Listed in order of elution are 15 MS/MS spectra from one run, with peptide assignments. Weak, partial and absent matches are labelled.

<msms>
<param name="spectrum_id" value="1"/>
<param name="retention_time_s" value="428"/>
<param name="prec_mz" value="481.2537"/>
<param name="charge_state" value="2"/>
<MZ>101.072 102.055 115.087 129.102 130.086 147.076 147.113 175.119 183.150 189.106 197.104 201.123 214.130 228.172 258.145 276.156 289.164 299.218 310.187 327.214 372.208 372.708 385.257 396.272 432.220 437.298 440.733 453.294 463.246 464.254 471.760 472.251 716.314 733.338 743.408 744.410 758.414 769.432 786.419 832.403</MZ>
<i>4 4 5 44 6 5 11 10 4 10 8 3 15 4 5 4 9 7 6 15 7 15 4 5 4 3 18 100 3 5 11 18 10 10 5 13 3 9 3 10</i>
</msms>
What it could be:
- KVNDEVEK selected as M+1 (prob. 0.80)
Matched peaks: 102.055 (Imm-E); 129.102 (y1-H2O); 130.086 (y1-NH3); 147.113 (y1); 228.172 (b2); 258.145 (y2-H2O); 276.156 (y2); 716.314 (y6-NH3); 733.338 (y6); 832.403 (y7)

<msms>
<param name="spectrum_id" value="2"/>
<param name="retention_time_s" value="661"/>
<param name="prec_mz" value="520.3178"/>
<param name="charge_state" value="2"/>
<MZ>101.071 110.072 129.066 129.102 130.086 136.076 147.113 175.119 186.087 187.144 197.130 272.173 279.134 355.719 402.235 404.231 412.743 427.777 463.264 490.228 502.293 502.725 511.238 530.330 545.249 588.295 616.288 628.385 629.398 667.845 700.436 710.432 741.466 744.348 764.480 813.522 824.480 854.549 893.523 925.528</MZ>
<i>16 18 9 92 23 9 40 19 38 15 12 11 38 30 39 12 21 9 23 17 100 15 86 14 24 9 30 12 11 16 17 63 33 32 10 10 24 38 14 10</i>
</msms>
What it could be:
- GQIIRPVEK (prob. 0.99)
Matched peaks: 101.071 (Imm-Q); 129.102 (y1-H2O); 130.086 (y1-NH3); 147.113 (y1); 186.087 (b2); 427.777 (y7(2+)); 628.385 (y5); 741.466 (y6); 764.480 (b7); 854.549 (y7); 893.523 (b8)

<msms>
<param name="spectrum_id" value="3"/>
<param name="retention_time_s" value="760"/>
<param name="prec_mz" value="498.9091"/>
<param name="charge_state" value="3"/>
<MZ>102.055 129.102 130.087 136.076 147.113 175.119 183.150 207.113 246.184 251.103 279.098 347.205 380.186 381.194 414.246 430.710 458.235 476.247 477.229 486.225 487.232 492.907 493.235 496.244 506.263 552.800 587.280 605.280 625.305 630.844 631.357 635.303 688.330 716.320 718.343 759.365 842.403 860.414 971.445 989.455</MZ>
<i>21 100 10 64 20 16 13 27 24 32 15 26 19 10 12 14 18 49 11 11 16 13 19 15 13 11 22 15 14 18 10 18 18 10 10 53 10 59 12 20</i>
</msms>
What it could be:
- KVDYETAT[Dehydrated]EETAR (prob. 0.70)
- KVDYETATE[Dehydrated]ETAR (prob. 0.20)
Too few site-determining ions to place the modification firmly.
Matched peaks, assuming the first: 102.055 (Imm-E); 136.076 (Imm-Y); 175.119 (y1); 251.103 (DY-CO internal); 279.098 (DY internal); 347.205 (y3); 380.186 (y7(2+)); 430.710 (y8(2+)); 458.235 (y4-H2O); 476.247 (y4); 486.225 (y9-H2O(2+)); 492.907 (precursor-H2O(3+)); 493.235 (precursor-NH3(3+)); 506.263 (b4); 587.280 (y5-H2O); 635.303 (b5); 688.330 (y6); 718.343 (b6-H2O); 759.365 (y7); 842.403 (y8-H2O); 860.414 (y8); 971.445 (y9-H2O); 989.455 (y9)

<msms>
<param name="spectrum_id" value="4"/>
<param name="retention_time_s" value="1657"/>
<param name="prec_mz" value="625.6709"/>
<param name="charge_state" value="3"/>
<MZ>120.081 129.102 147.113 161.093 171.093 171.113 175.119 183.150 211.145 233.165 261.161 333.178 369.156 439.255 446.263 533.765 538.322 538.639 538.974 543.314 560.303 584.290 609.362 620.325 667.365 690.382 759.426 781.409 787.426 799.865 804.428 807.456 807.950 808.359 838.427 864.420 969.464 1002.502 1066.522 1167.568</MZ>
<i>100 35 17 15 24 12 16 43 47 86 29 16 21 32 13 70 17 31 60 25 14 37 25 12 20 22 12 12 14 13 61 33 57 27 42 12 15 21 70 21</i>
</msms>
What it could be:
- PLIDVAVTPMGNGAGHAVR (prob. 0.99)
Matched peaks: 175.119 (y1); 183.150 (a2); 211.145 (b2); 439.255 (b4); 533.765 (y11(2+)); 538.322 (b5); 584.290 (y12(2+)); 609.362 (b6); 667.365 (y7); 781.409 (y8); 838.427 (y9); 969.464 (y10); 1066.522 (y11); 1167.568 (y12)

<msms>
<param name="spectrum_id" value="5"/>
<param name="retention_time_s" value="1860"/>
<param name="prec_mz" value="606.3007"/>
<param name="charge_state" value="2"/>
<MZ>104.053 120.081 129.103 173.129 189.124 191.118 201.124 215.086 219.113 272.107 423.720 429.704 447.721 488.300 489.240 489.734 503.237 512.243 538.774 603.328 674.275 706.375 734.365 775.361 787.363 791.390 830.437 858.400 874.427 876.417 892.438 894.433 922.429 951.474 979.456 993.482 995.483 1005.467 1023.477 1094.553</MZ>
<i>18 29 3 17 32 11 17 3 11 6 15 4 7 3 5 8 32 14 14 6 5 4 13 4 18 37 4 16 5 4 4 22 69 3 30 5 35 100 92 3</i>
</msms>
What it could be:
- FAIRDMGMTVA (prob. 0.99)
Matched peaks: 104.053 (Imm-M); 120.081 (Imm-F); 173.129 (TV-CO internal); 189.124 (y2); 191.118 (a2); 201.124 (TV internal); 219.113 (b2); 488.300 (b4); 503.237 (b9-H2O(2+)); 512.243 (b9(2+)); 603.328 (b5); 706.375 (a6); 734.365 (b6); 791.390 (b7); 894.433 (a8); 922.429 (b8); 993.482 (y9); 995.483 (a9); 1005.467 (b9-H2O); 1023.477 (b9)

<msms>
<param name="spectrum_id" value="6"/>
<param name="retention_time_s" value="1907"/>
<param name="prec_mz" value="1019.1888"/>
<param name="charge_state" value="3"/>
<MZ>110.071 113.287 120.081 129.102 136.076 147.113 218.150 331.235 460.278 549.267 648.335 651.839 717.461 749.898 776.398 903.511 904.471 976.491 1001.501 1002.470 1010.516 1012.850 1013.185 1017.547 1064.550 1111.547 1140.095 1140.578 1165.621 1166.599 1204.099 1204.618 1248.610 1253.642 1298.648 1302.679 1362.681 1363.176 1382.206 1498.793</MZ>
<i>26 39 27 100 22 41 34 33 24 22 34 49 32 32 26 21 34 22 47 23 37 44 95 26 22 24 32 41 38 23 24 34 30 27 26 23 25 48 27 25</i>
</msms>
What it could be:
- KYGAEVQGAISYTTSPVHTTEQFVELAK selected as M+1 (prob. 0.95)
Matched peaks: 110.071 (Imm-H); 120.081 (Imm-F); 129.102 (y1-H2O); 136.076 (Imm-Y); 147.113 (y1); 218.150 (y2); 331.235 (y3); 460.278 (y4); 549.267 (b5); 648.335 (b6); 651.839 (y11(2+)); 749.898 (y13(2+)); 776.398 (b7); 1010.516 (y18-H2O(2+)); 1012.850 (precursor-H2O(3+)); 1013.185 (precursor-NH3(3+)); 1017.547 (b10); 1064.550 (y9); 1140.095 (y21(2+)); 1165.621 (y10); 1204.099 (y22(2+)); 1248.610 (b23(2+)); 1253.642 (y23(2+)); 1302.679 (y11); 1362.681 (b25(2+)); 1363.176 (b25(2+) M+1); 1382.206 (y26(2+)); 1498.793 (y13)

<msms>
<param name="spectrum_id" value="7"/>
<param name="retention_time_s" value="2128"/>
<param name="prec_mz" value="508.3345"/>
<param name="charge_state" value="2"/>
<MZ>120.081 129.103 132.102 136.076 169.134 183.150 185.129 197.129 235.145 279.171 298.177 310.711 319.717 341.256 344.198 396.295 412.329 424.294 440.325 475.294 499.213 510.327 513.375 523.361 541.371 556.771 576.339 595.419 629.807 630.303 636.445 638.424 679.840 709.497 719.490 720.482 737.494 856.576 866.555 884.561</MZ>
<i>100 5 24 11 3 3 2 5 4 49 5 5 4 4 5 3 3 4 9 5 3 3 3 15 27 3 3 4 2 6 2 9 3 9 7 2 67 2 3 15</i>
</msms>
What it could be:
- KVIVTPVFL (prob. 0.99)
Matched peaks: 120.081 (Imm-F); 132.102 (y1); 169.134 (PV-CO internal); 197.129 (PV internal); 279.171 (y2); 298.177 (VTP internal); 310.711 (b6-H2O(2+)); 319.717 (b6(2+)); 341.256 (b3); 344.198 (PVF internal); 412.329 (a4); 440.325 (b4); 475.294 (y4); 513.375 (a5); 523.361 (b5-H2O); 541.371 (b5); 576.339 (y5); 638.424 (b6); 709.497 (a7); 719.490 (b7-H2O); 737.494 (b7); 866.555 (b8-H2O); 884.561 (b8)

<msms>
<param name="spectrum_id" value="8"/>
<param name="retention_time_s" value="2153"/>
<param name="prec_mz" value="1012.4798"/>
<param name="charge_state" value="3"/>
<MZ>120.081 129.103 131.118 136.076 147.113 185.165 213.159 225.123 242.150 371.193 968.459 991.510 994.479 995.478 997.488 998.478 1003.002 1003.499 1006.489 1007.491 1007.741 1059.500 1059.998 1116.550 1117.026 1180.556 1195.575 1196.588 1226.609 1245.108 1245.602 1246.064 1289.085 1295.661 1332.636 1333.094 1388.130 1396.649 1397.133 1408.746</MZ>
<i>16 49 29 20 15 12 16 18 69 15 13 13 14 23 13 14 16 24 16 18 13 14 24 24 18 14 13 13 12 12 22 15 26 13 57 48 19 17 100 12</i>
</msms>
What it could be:
- LQESSEELENTYEGAKEVYSAAEETVK selected as M+2 (prob. 0.35)
- LQESSEELEN[Deamidated]TYEGAKEVYSAAEETVK selected as M+1 (prob. 0.20)
A deamidated peptide is hard to tell from a heavier isotope of the unmodified one.
Matched peaks, assuming the first: 129.103 (y1-H2O); 136.076 (Imm-Y); 147.113 (y1); 225.123 (b2-NH3); 242.150 (b2); 371.193 (b3); 997.488 (y9); 1059.500 (y19(2+)); 1059.998 (y19(2+) M+1); 1180.556 (y21(2+)); 1388.130 (y25-NH3(2+)); 1396.649 (y25(2+))

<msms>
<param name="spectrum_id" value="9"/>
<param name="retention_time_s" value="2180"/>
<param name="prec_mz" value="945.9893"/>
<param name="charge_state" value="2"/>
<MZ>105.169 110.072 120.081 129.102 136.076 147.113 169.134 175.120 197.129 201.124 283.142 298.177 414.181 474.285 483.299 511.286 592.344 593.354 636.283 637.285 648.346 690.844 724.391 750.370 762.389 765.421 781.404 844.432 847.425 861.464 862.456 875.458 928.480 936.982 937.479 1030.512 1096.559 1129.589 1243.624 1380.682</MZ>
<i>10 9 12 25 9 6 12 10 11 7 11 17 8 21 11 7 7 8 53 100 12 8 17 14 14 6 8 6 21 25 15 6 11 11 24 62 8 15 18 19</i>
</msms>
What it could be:
- PVGSGIHNVPSAWDWLR (prob. 0.90)
Matched peaks: 110.072 (Imm-H); 169.134 (a2); 175.120 (y1); 197.129 (b2); 474.285 (y3); 511.286 (b6); 648.346 (b7); 690.844 (y11(2+)); 762.389 (b8); 844.432 (b9-NH3); 861.464 (b9); 936.982 (precursor-H2O(2+)); 937.479 (precursor-NH3(2+)); 1030.512 (y8); 1129.589 (y9); 1243.624 (y10); 1380.682 (y11)

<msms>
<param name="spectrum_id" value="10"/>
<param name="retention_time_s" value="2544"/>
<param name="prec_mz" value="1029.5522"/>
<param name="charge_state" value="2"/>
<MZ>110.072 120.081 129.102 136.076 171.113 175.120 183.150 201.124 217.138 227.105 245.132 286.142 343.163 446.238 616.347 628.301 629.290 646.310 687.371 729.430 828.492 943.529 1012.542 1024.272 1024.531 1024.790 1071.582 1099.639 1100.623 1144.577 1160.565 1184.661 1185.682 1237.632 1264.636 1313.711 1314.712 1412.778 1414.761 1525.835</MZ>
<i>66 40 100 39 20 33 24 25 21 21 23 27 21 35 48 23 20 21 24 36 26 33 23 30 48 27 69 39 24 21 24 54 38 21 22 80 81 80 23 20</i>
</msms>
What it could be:
- TTTN[Deamidated]NIVEIQDVLGIEAAR (prob. 0.45)
- TTTNN[Deamidated]IVEIQDVLGIEAAR (prob. 0.25)
- TTTNNIVEIQDVLGIEAAR selected as M+1 (prob. 0.20)
Matched peaks, assuming the first: 171.113 (LG internal); 175.120 (y1); 286.142 (b3-H2O); 343.163 (N[Deamidated]NI internal); 446.238 (y4); 616.347 (y6); 628.301 (b6-H2O); 629.290 (b6-NH3); 646.310 (b6); 729.430 (y7); 828.492 (y8); 943.529 (y9); 1071.582 (y10); 1184.661 (y11); 1313.711 (y12); 1314.712 (y12 M+1); 1412.778 (y13); 1525.835 (y14)

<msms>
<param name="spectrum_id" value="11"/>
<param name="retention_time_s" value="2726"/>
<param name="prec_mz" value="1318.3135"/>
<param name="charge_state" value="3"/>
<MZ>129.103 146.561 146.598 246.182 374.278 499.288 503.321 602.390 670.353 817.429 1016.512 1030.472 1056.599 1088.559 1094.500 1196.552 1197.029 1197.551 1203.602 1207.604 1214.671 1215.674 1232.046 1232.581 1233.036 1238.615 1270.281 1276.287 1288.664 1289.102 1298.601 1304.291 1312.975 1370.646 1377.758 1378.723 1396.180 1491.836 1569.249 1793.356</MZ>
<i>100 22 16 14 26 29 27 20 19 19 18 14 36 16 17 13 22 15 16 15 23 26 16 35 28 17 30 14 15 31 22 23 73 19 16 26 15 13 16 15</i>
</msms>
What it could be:
- AGLKEGNFGAAFGNVDEHMLEGFALYGTPEEVVEKVK (prob. 0.40)
Matched peaks: 129.103 (y1-H2O); 246.182 (y2); 374.278 (y3); 499.288 (b5); 503.321 (y4); 602.390 (y5); 670.353 (b7); 817.429 (b8); 1016.512 (b11); 1056.599 (y9); 1094.500 (b21(2+)); 1196.552 (b23(2+)); 1203.602 (b13-NH3); 1214.671 (y11); 1215.674 (y11 M+1)

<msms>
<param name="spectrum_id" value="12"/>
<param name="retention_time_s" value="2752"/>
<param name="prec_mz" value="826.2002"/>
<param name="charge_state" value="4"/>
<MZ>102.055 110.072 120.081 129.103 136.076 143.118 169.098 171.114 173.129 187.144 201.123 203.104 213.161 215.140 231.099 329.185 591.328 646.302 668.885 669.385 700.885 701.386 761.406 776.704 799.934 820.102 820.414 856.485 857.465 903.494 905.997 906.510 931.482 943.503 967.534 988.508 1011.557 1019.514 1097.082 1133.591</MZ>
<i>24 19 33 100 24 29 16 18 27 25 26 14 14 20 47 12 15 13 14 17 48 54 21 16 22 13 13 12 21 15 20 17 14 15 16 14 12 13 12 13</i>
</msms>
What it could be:
- VLDKIVINDIMTKDLVILDEEESIDELGK selected as M+2 (prob. 0.55)
Matched peaks: 102.055 (Imm-E); 129.103 (y1-H2O); 213.161 (b2); 669.385 (b12-H2O(2+)); 761.406 (y7); 799.934 (b14(2+)); 856.485 (b15(2+))

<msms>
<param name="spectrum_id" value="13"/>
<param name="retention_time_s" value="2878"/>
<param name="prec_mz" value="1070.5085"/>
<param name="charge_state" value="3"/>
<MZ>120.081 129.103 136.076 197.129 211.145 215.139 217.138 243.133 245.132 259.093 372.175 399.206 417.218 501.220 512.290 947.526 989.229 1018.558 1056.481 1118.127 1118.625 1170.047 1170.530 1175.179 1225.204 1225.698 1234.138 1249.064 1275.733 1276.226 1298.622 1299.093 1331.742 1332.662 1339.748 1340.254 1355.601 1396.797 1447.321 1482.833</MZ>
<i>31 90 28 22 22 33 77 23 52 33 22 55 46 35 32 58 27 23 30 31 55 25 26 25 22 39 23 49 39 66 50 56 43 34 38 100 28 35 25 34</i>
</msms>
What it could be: no confident match

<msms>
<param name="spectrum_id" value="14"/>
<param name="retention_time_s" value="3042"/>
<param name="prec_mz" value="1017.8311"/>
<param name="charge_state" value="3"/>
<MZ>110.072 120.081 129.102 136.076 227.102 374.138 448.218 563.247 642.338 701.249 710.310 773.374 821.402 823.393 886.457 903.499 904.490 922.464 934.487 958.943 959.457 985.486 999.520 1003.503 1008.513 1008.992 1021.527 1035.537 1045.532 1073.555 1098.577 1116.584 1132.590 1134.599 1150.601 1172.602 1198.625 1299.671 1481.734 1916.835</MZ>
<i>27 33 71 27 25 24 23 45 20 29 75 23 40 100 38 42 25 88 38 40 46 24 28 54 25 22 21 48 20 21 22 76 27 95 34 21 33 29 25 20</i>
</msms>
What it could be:
- HPAGLMDVLSIPEM[Oxidation]DETYLVLFDESGR selected as M+1 (prob. 0.80)
- HPAGLMDVLSIP[Oxidation]EMDETYLVLFDESGR selected as M+1 (prob. 0.05)
Too few site-determining ions to place the modification firmly.
Matched peaks, assuming the first: 110.072 (Imm-H); 120.081 (Imm-F); 136.076 (Imm-Y); 227.102 (PE internal); 374.138 (PEM[Oxidation] internal); 448.218 (y4); 563.247 (y5); 710.310 (y6); 821.402 (b8); 823.393 (y7); 922.464 (y8); 934.487 (b9); 958.943 (y16(2+)); 1003.503 (b10-H2O); 1021.527 (b10); 1035.537 (y9); 1116.584 (b11-H2O); 1134.599 (b11); 1198.625 (y10); 1299.671 (y11); 1916.835 (y16)

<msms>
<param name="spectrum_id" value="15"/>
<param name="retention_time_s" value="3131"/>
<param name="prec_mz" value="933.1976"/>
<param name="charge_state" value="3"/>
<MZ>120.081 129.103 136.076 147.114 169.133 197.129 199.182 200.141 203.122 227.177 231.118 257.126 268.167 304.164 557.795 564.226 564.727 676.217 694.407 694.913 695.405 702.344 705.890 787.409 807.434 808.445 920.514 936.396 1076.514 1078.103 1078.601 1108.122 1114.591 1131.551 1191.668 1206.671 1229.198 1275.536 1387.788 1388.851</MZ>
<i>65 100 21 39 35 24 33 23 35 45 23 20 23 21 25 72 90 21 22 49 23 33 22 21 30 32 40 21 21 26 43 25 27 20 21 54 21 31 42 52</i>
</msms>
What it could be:
- ANAKGTVGSVVETVIDRAIADGVIVVDK selected as M+1 (prob. 0.55)
Matched peaks: 129.103 (y1-H2O); 147.114 (y1); 257.126 (b3); 1078.103 (y21(2+)); 1078.601 (y21(2+) M+1); 1206.671 (y24(2+))

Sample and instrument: Organisms in this study: Nitratidesulfovibrio vulgaris str. Hildenborough and Methanococcus maripaludis S2. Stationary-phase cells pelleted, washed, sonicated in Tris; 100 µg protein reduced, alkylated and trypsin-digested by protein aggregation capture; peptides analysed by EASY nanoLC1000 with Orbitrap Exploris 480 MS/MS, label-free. Conditions of this sample: treatment: monoculture; material: whole cells; medium: CCMA medium, anaerobic, 37 °C; time: stationary phase. Protease for the digest: trypsin. Data were collected with HCD fragmentation on Orbitrap Exploris 480.